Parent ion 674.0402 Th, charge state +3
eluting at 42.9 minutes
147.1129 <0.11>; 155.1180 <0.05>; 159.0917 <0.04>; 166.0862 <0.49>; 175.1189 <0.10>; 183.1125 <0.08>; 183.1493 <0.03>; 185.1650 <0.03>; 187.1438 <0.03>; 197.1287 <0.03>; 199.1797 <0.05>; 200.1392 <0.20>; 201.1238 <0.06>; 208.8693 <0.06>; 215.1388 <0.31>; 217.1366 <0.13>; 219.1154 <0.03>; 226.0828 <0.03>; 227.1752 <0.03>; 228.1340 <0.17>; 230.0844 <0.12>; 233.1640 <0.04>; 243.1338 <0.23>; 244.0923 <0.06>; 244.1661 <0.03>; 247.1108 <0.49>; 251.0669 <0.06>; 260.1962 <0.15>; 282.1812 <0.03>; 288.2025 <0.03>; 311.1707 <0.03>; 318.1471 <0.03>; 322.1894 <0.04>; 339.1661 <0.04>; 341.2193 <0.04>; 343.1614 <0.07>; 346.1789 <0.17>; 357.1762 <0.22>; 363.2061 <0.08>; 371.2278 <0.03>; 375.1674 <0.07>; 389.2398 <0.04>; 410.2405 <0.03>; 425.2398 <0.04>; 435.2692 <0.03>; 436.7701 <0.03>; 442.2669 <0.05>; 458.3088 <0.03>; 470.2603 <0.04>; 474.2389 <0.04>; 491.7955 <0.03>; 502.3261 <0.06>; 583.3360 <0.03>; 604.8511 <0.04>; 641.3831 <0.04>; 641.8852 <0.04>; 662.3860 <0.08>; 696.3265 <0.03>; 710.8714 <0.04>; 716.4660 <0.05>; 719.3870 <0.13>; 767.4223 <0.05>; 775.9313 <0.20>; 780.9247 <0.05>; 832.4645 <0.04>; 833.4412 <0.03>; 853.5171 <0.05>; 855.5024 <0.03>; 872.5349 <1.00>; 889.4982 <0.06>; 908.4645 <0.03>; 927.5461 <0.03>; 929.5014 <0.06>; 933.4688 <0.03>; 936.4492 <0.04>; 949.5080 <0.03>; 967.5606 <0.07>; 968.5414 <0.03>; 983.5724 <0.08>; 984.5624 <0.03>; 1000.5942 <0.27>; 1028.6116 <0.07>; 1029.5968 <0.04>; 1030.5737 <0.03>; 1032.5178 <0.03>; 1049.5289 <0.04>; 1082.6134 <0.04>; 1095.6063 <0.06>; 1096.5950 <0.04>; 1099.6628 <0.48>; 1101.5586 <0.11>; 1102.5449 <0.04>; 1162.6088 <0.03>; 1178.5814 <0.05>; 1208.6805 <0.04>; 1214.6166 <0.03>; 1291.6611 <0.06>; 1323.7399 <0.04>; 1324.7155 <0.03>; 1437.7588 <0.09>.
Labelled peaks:
ion	m/z
y1 +K	147.11
y2 +L	260.20
y3 +E	389.24
y4 +L	502.33
y6 +TI	716.47
y7 +H	853.52
y8 +N	967.56
y9 +Q	1095.61
y10 +L	1208.68
y10^2	604.85
y11 +D	1323.74
y12 +N	1437.76
y12^2	719.39
y13^2 +I	775.93
y14^2 +I	832.46
y15^2 +N	889.50
b2 +LE	243.13
b3 +N	357.18
b4 +I	470.26
b5 +I	583.34
y3-H2O	371.23
y12-NH3^2	710.87
y13-NH3^2	767.42
b3-H2O	339.17
b8-NH3	908.46
a2	215.14
a4	442.27
internal-NII	341.22
internal-IND	343.16
Best candidate: LENIINDLQNHTILELK
Confidence: almost certain, 99%
Also possible: none
Molecular formula: C89H150N24O29; Monoisotopic mass: 2019.1001 Da; Mass error: -0.6 ppm; Bond coverage: 14 of 16; Residues the ladder does not order: L1-E2, T12-I13
Looks chimeric with: VM[Oxidation]VQPINLIFR (2+, m/z 673.39): y1 175.12, b2 247.11, y2 322.19, b3 346.18, y3 435.27, b4 474.24, y7 872.53, y8 1000.59, y9 1099.66

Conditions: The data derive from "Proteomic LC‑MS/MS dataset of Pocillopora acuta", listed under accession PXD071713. Sample origin: Pocillopora acuta. The sample: material: whole larvae (pool of 10); time: stage 4 settler. Digestion was done with trypsin. The fragmentation method was HCD, and the measurements were made on Q Exactive HF.